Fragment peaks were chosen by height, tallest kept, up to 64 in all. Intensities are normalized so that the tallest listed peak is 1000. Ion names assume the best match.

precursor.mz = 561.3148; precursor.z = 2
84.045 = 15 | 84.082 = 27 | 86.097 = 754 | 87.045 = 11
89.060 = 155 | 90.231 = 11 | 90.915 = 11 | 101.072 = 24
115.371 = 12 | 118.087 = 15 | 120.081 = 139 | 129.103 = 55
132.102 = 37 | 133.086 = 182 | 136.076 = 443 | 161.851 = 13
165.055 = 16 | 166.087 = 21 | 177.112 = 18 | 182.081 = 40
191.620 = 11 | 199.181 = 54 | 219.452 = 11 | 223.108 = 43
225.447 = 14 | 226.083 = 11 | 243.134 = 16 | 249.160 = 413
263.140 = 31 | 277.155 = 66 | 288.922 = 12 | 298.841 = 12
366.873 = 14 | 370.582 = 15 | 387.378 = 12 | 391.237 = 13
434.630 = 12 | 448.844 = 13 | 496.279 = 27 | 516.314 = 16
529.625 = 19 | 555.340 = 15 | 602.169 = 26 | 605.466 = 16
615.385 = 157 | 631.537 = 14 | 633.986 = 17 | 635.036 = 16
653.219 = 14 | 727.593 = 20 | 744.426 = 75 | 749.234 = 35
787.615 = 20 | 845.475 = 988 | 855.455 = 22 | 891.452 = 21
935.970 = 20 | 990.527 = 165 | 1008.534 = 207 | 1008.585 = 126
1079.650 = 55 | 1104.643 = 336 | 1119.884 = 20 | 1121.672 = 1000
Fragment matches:
84.045  E-H2O immonium
86.097  L/I immonium
118.087  y1
136.076  Y immonium
243.134  int EL
249.160  a2
277.155  b2
516.314  y4
615.385  y5
744.426  y6
845.475  y7
891.452  b7
990.527  y8-H2O
1008.534  y8
Call: IYTEVRELV [high]
Modified residues: none; Elemental formula: C51H84N12O16; Precursor mass error: +2.0 ppm; Explained intensity: 54%; Backbone bonds with an ion: 7 of 8; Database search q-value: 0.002; From protein: Cytoskeleton-associated protein 4 (CKAP4, Q07065); Position in protein: 321-329; Order taken from the database: R6-E7

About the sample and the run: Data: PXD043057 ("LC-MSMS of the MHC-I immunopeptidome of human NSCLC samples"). Species sampled: Homo sapiens. Sample details: material: lung tumor tissue; clinical group: non-small cell lung carcinoma; extract: MHC class I immunoprecipitation (W6/32), eluted peptides. Prep note: protease digestion skipped. MS instrument: orbitrap.